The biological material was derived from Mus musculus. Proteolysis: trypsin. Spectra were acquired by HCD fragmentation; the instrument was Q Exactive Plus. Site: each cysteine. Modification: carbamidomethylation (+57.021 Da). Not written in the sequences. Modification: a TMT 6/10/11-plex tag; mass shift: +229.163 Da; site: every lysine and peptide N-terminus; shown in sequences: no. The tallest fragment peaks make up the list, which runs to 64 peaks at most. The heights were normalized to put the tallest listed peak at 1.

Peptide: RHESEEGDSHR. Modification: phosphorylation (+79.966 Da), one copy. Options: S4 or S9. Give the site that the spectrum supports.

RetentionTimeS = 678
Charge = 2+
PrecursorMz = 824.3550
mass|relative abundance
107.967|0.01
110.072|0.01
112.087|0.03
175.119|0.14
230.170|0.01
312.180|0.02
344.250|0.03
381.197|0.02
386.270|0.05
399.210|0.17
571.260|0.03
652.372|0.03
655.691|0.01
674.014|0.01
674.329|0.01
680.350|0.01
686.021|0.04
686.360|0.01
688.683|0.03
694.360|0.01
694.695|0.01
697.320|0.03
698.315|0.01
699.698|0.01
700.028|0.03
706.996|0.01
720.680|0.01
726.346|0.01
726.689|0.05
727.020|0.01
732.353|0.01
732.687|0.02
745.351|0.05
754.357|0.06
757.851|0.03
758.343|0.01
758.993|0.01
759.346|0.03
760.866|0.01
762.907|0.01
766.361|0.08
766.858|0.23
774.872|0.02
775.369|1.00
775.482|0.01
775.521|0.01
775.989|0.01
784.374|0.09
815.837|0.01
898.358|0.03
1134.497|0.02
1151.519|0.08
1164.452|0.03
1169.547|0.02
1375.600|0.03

The peptide is RHES[Phospho]EEGDSHR, with the modification on S4. Looking at y3 at 399.210 and y5 at 571.260, the match is with S4, not with S9.

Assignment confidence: secure
Interpreted peaks:
ion	m/z
precursor-98^2	775.369
y3	399.210
y1	175.119
b8-98	1151.519
b1	386.270
immonium R-17	112.087
b10-98	1375.600
b3	652.372
y10-98	1164.452
y8-98	898.358
y5	571.260
y3-18	381.197
y2	312.180
precursor-17^2	815.837
immonium H	110.072
cleaved tag	230.170